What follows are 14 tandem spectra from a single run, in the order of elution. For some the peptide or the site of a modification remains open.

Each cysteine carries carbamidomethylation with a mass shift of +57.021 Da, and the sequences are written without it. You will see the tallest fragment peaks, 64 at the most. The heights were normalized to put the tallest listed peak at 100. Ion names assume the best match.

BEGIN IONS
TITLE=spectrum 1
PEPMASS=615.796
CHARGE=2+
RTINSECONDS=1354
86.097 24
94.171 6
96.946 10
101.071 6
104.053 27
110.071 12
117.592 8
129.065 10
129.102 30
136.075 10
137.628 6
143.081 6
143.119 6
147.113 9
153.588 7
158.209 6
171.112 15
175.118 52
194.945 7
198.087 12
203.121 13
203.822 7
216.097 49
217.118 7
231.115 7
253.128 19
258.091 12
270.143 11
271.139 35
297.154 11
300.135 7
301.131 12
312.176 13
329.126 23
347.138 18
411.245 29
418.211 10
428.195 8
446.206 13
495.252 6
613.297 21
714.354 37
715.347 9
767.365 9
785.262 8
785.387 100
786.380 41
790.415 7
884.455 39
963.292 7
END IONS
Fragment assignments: y1 +R = 175.12, y2 +H = 312.18, y3 +V = 411.25, y5 +SD = 613.30, y6 +T = 714.35, y7 +A = 785.39, y8 +V = 884.46, b2 +AG = 129.07, b3 +S = 216.10, b4 +M = 347.14, b5 +V = 446.21, b3-H2O = 198.09, b4-H2O = 329.13, b5-H2O = 428.20, a2 = 101.07, a5 = 418.21, int(VA-CO) = 143.12, int(VA) = 171.11, int(MV-CO) = 203.12, int(MV) = 231.12, immonium M = 104.05, immonium H = 110.07
Ranked matches:
  AGSMVATSDVHR | 99%
Modified residues: none
Chemical formula: C49H83N17O18S
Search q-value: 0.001
Organism: Nitrospira moscoviensis

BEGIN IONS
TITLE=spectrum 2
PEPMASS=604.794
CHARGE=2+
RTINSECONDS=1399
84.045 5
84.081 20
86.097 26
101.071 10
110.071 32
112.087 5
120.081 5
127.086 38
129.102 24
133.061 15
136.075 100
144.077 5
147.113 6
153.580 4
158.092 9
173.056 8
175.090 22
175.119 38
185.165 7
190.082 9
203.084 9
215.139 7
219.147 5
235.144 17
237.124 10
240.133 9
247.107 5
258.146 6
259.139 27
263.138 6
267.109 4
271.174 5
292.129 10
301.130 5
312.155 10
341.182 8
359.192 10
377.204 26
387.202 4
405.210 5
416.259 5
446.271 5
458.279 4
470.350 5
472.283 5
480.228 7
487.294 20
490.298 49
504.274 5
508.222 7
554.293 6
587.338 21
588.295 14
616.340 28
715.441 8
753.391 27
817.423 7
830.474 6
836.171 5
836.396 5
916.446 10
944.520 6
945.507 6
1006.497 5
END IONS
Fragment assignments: y1 +R = 175.12, y4 +GAL = 416.26, y5 +A = 487.29, y6 +E = 616.34, y7 +H = 753.39, y7++ = 377.20, y8 +Y = 916.45, b3 +GAY = 292.13, y1-NH3 = 158.09, y2-NH3 = 271.17, a2 = 101.07, int(HE) = 267.11, int(YH) = 301.13, immonium E-H2O = 84.05, immonium L/I = 86.10, immonium H = 110.07, immonium R-NH3 = 112.09, immonium Y = 136.08
Ranked matches:
  GAYYHEAGALR at M+1 | 99%
Modified residues: none
Chemical formula: C54H78N16O16
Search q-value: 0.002
Organism: Nitrospira moscoviensis

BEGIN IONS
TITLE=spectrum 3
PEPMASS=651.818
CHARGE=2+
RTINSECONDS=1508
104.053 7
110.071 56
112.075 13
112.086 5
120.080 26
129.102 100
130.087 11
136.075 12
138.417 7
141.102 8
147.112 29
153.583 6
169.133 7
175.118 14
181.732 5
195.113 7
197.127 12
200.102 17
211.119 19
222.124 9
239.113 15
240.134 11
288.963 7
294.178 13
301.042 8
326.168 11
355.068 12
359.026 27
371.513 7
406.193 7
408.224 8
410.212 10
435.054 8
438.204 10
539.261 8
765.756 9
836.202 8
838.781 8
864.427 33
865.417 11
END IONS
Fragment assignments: y1 +K = 147.11, y2 +F = 294.18, y3 +N = 408.22, y4 +M = 539.26, y7 +PVE = 864.43, b2 +AQ = 200.10, b4 +TH = 438.20, y1-H2O = 129.10, y1-NH3 = 130.09, a4 = 410.21, int(PVE) = 326.17, immonium M = 104.05, immonium H = 110.07, immonium F = 120.08
Ranked matches:
  AQTHPVEMNFK at M+1 | 99%
Modified residues: none
Chemical formula: C57H88N16O17S
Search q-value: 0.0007
Organism: Nitrospira moscoviensis

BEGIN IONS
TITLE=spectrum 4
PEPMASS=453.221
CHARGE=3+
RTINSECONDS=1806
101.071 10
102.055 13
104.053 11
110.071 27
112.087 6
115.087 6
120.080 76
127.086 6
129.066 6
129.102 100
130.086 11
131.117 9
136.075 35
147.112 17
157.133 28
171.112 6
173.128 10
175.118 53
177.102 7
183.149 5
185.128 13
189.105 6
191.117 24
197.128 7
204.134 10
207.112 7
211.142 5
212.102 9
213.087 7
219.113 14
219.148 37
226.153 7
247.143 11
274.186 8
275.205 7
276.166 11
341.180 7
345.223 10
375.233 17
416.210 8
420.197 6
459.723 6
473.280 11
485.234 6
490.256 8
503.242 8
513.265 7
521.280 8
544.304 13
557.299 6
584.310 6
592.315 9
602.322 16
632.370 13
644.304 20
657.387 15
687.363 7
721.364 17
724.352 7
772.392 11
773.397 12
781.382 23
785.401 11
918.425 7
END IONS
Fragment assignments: y1 +R = 175.12, y3 +SL = 375.23, y4 +N[+0.9840] = 490.26, y6 +SF = 724.35, y7 +G = 781.38, y8 +H = 918.43, y8++ = 459.72, y11+++ +PNE = 420.20, b2 +VP = 197.13, immonium E = 102.06, immonium H = 110.07, immonium R-NH3 = 112.09, immonium F = 120.08
Ranked matches:
  VPNEHGSFN[+0.9840]SLR | 99%
Modified residues: deamidation on N9
Chemical formula: C58H88N18O20
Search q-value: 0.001
Organism: Nitrospira moscoviensis

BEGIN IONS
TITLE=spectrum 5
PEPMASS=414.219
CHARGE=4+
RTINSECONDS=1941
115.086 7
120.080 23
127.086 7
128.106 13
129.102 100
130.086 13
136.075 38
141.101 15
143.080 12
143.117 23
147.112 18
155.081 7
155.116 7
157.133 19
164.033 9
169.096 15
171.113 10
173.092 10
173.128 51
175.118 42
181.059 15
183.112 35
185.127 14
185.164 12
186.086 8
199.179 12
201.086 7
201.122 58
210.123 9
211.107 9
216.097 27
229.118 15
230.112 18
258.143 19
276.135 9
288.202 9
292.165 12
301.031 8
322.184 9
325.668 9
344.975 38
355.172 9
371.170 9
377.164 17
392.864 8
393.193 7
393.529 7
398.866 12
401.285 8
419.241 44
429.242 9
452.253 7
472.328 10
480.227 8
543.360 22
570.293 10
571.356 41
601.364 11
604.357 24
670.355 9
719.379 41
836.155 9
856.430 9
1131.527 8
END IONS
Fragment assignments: y1 +R = 175.12, y2 +F = 322.18, y3 +P = 419.24, y3++ = 210.12, y5 +GK = 604.36, y6 +N[+0.9840] = 719.38, y9++ +EYK = 570.29, y11++ +TV = 670.36, b2 +SQ = 216.10, int(KN[+0.9840]GK) = 429.24, immonium F = 120.08, immonium Y = 136.08
Ranked matches:
  SQVTVEYKN[+0.9840]GKPFR | 99%
Modified residues: deamidation on N9
Chemical formula: C74H116N20O23
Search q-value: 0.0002
Organism: Nitrospira moscoviensis

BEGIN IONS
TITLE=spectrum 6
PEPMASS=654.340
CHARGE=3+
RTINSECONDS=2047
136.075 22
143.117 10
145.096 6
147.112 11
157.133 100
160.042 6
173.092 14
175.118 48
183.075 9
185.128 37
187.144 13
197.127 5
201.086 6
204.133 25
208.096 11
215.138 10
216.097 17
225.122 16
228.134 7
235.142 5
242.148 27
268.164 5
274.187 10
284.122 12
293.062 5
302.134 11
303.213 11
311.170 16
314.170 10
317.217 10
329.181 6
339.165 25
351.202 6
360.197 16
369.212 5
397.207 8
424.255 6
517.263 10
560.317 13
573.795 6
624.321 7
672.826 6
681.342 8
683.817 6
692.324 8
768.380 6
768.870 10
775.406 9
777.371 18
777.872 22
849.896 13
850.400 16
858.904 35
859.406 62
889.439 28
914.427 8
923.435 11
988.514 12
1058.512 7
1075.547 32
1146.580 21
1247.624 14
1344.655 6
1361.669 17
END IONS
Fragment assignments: y1 +R = 175.12, y2 +K = 303.21, y4 +QE = 560.32, y6 +TN = 775.41, y7 +N = 889.44, y8 +V = 988.51, y9 +S = 1075.55, y10 +A = 1146.58, y10++ = 573.80, y11 +T = 1247.62, y11++ = 624.32, y12 +N = 1361.67, y12++ = 681.34, b2 +AI = 185.13, b3 +E = 314.17, y9-NH3 = 1058.51, y12-NH3 = 1344.66, y12-NH3++ = 672.83, a2 = 157.13, int(AT-CO) = 145.10, int(AT) = 173.09, int(EA-H2O) = 183.08, int(TI-CO) = 187.14, int(TI-H2O) = 197.13, int(EA) = 201.09, int(TI) = 215.14, int(NT) = 216.10, int(IN) = 228.13, int(EAT-H2O) = 284.12, int(EAT) = 302.13, int(TIN-H2O) = 311.17, int(TIN) = 329.18
Ranked matches:
  AIEATINTASVNTNQEKR at M+1 | 99%
Modified residues: none
Chemical formula: C80H138N26O31
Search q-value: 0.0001
Organism: Nitrospira moscoviensis

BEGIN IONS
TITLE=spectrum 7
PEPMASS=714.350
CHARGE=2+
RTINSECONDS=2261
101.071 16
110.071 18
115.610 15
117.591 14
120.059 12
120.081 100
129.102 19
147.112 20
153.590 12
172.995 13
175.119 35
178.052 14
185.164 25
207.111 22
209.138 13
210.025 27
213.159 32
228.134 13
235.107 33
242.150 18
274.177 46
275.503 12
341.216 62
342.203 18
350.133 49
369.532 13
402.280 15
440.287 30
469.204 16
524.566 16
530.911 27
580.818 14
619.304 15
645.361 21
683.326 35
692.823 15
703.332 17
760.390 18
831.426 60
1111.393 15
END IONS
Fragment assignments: y1 +K = 147.11, y3 +VR = 402.28, y5 +QD = 645.36, y6 +D = 760.39, y7 +A = 831.43, b2 +FS = 235.11, b3 +D = 350.13, y1-H2O = 129.10, a2 = 207.11, immonium Q = 101.07, immonium F = 120.08
Ranked matches:
  FSDFVADQDVRK at M+1 | 99%
Modified residues: none
Chemical formula: C63H95N17O21
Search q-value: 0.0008
Organism: Nitrospira moscoviensis

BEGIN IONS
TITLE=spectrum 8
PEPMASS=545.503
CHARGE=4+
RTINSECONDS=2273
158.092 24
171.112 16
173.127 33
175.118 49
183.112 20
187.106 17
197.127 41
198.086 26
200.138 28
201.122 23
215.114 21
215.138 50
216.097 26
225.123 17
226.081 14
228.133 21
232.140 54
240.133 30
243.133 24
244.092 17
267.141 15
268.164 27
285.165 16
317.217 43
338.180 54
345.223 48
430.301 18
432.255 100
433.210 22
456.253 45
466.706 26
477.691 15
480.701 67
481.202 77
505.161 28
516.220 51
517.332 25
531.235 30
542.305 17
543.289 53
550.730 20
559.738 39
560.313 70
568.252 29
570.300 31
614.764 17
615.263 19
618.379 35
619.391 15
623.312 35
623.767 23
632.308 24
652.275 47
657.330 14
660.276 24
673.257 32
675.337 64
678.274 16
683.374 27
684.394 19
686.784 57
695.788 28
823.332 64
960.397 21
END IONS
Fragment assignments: y1 +R = 175.12, y2 +G = 232.14, y3 +L = 345.22, y4 +S = 432.26, y5 +Q = 560.31, y6 +D = 675.34, b2 +RQ = 285.17, b4 +MD = 531.24, b5 +E = 660.28, b6 +Y = 823.33, b7 +H = 960.40, b7++ = 480.70, b8++ +A = 516.22, b9++ +S = 559.74, b10++ +Q = 623.77, b11++ +G = 652.28, b12++ +S = 695.79, y1-NH3 = 158.09, y2-NH3 = 215.11, y5-H2O = 542.31, y5-NH3 = 543.29, y6-H2O = 657.33, b9-H2O++ = 550.73, b10-H2O++ = 614.76, b12-H2O++ = 686.78, int(LG) = 171.11, int(SL-CO) = 173.13, int(SL-H2O) = 183.11, int(SQ-H2O) = 198.09, int(SL) = 201.12, int(SQ) = 216.10, int(DQ) = 244.09, b7++ isotope = 481.20, b10-H2O++ isotope = 615.26
Ranked matches:
  RQMDEYHASQGSLDQSLGR at M+1 | 99%
Modified residues: none
Chemical formula: C88H140N30O33S
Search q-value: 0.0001
Organism: Nitrospira moscoviensis

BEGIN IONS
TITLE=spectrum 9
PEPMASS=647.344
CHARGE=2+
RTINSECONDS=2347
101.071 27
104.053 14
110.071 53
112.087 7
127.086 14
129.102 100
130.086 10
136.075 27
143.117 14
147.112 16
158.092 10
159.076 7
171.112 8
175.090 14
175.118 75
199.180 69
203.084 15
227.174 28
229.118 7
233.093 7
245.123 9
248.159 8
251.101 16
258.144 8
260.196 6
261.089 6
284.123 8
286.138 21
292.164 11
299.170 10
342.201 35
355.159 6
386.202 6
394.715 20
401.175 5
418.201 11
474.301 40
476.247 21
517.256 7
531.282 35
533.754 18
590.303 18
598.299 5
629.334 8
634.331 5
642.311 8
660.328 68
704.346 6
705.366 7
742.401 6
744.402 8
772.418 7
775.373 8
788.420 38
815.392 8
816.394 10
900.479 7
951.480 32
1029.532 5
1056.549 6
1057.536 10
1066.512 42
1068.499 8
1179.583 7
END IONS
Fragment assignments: y1 +R = 175.12, y3 +QD = 418.20, y4 +I = 531.28, y5 +E = 660.33, y6 +K = 788.42, y6++ = 394.72, y7 +Y = 951.48, y7++ = 476.25, y8 +D = 1066.51, y8++ = 533.75, y9 +L = 1179.58, y9++ = 590.30, b2 +IL = 227.17, b3 +D = 342.20, y1-NH3 = 158.09, y3-NH3 = 401.18, y5-H2O = 642.31, y6-NH3++ = 386.20, a2 = 199.18, int(LD) = 229.12, int(KE) = 258.14, int(YK) = 292.16, immonium Q = 101.07, immonium R-NH3 = 112.09, immonium Y = 136.08
Ranked matches:
  ILDYKEIQDR at M+1 | 99%
Modified residues: none
Chemical formula: C57H93N15O19
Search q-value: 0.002
Organism: Nitrospira moscoviensis

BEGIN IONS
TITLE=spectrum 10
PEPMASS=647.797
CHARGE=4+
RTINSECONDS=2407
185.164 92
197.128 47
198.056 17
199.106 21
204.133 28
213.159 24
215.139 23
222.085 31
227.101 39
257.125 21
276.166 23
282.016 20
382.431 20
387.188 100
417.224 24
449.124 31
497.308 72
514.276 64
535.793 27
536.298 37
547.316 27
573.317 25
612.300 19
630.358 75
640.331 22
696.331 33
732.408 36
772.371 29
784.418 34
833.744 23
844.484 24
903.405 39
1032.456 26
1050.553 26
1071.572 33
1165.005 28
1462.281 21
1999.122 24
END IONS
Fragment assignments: y4 = 417.22, y5 +P = 514.28, y8 +GNS = 772.37, y9 +M = 903.41, y10 +E = 1032.46, b2 +VL = 213.16, a2 = 185.16
Ranked matches:
  VLEN[+0.9840]GNKEDTYKYEMGNSPNGAR at M+1 | 75%
  VLENGN[+0.9840]KEDTYKYEMGNSPNGAR at M+1 | 15%
Organism: Nitrospira moscoviensis

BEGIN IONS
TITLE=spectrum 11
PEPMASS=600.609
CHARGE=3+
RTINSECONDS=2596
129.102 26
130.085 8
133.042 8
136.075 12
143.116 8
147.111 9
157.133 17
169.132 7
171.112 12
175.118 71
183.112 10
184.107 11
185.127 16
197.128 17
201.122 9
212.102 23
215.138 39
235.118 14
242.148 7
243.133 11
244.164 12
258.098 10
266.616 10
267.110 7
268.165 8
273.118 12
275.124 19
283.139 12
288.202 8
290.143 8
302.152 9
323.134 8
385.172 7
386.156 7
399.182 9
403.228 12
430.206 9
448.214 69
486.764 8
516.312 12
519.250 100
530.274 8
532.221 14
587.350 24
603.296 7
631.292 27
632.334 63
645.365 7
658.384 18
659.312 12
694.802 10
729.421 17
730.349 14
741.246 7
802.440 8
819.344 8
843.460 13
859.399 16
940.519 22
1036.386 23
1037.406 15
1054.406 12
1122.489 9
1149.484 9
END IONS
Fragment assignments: y1 +R = 175.12, y2 +D = 290.14, y4 +GT = 448.21, y5 +A = 519.25, y6 +L = 632.33, y8 +GL = 802.44, y10 +CC = 1122.49, y12++ +HE = 694.80, b2 +EL = 243.13, b9 = 1054.41, y2-NH3 = 273.12, y4-H2O = 430.21, b5-H2O = 530.27, b6-H2O = 659.31, b7-H2O = 819.34, b9-H2O = 1036.39, b10-H2O = 1149.48, a2 = 215.14, int(GL-CO) = 143.12, int(LA-CO) = 157.13, int(GL) = 171.11, int(LA) = 185.13, int(PH) = 235.12, int(LAG) = 242.15, int(HE) = 267.11, int(PHECCG) = 741.25, immonium C(cam) = 133.04
Ranked matches:
  ELAPHECCGLLAGTDR at M+1 | 99%
Modified residues: only the fixed ones
Chemical formula: C73H119N23O26S2
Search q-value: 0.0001
Organism: Nitrospira moscoviensis

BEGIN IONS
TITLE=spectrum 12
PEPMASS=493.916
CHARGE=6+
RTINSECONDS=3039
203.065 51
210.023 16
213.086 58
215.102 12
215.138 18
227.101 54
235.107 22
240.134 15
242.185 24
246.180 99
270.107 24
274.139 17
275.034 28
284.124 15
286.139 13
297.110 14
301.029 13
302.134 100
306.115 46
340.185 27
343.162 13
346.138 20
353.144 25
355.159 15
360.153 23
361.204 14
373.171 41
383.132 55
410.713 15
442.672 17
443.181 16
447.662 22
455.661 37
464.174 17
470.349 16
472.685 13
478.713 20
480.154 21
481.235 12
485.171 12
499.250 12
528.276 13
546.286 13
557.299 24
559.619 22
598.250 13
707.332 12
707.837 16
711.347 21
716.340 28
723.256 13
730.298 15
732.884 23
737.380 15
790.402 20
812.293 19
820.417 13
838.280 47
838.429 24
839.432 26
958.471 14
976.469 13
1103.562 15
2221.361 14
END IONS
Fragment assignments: y2 +VK = 246.18, y3 +D = 361.20, y9 = 1103.56, y12++ +FTL = 732.88, y13++ +D = 790.40, y14+++ +P = 559.62, b2 +SD = 203.07, b3 +V = 302.13, b4 +A = 373.17, b3-H2O = 284.12, b4-H2O = 355.16, a3 = 274.14, int(PGD) = 270.11, int(DVA) = 286.14, int(PEI) = 340.19, int(PDF) = 360.15
Ranked matches:
  SDVAPEIKPGDTAPDFTLKDQDQKDVK at M+1 | 90%
Modified residues: none
Chemical formula: C128H205N33O47
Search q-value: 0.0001
Organism: Nitrospira moscoviensis

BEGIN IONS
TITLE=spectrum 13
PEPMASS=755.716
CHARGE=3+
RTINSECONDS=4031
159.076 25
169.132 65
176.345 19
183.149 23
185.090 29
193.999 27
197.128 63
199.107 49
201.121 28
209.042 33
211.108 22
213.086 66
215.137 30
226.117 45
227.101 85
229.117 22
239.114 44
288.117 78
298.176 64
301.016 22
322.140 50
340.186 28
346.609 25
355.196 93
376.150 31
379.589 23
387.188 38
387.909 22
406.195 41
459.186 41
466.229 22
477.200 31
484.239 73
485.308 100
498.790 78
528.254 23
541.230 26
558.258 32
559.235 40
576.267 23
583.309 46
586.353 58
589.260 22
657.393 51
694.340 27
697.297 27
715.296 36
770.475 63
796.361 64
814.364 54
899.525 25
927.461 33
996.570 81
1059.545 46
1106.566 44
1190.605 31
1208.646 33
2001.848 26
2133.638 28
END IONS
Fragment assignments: y4 = 485.31, y5 +T = 586.35, y6 +A = 657.39, y7 +L = 770.48, y8 +E = 899.53, y9 +P = 996.57, y9++ = 498.79, y11 +PD = 1208.65, b2 +TH = 239.11, b6 = 715.30, b7 +V = 814.36, b8 +I = 927.46, b6-H2O = 697.30, b7-H2O = 796.36, int(IEP) = 340.19, int(PDY) = 376.15, int(PDYT) = 477.20, int(PDYTV) = 576.27
Ranked matches:
  THPDYTVIEPDPELATPQIK at M+1 | 99%
Modified residues: none
Chemical formula: C102H158N24O34
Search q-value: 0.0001
Organism: Nitrospira moscoviensis

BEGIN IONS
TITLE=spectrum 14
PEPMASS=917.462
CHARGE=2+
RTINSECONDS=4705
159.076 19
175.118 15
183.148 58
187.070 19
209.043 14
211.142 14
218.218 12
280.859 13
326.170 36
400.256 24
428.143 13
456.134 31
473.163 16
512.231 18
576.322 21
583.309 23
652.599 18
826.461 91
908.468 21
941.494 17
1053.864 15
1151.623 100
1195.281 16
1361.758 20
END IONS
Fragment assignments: y3 +K[+27.9949]PK = 400.26, y7 = 826.46, y8 +D = 941.49, y10 +PI = 1151.62, y10++ = 576.32, y12 +PL = 1361.76, b2 +DA = 187.07, b5 +DGN = 473.16, b5-NH3 = 456.13, a2 = 159.08, prec-H2O++ = 908.47, int(PL-CO) = 183.15, int(PL) = 211.14, int(PID) = 326.17, int(PLTDK[+27.9949]) = 583.31
Ranked matches:
  DADGNPLPIDPLTDK[+27.9949]PK | 35%
  DADGNPLPIDPLTDKPK[+27.9949] | 5%

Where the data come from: Source species: Nitrospira moscoviensis. Sample details: run type: fraction series; strain: M-1; genome: NZ_CP011801.1; material: cells; medium: NOB mineral salts medium with nitrite; setting: membrane bioreactor, steady state; extract: soluble protein fraction, high pH reversed-phase fractionated; fraction: high pH fraction 3. The proteins had been digested by trypsin. Source instrument: Q Exactive.